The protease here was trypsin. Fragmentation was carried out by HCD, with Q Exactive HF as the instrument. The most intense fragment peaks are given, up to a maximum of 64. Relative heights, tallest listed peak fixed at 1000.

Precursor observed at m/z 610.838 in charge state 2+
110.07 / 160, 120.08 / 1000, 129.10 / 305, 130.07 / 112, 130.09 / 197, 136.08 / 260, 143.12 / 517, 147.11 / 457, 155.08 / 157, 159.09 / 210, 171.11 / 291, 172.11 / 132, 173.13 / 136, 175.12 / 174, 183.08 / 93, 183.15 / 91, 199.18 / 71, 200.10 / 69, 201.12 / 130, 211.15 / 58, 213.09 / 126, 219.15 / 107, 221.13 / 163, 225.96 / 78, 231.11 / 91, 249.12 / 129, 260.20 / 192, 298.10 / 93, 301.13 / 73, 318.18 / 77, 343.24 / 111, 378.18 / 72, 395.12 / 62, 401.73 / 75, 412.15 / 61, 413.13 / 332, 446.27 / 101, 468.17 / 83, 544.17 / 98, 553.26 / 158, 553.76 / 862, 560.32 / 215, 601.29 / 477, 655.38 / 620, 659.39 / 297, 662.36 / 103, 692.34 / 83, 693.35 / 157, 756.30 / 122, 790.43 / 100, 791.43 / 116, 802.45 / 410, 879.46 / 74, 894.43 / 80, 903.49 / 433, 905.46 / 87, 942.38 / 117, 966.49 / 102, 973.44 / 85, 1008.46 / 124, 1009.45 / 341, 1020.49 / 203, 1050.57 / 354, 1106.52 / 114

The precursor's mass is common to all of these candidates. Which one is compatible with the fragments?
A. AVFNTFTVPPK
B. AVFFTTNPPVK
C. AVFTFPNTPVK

AVFTFPNTPVK, option C.

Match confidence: almost certain, 99%
Annotated peaks: 120.08 imm. F, 129.10 y(1)-H2O, 130.09 y(1)-NH3, 143.12 a(2), 147.11 y(1), 171.11 b(2), 318.18 b(3), 343.24 y(3), 401.73 y(7)++, 655.38 y(6), 802.45 y(7), 903.49 y(8), 1050.57 y(9)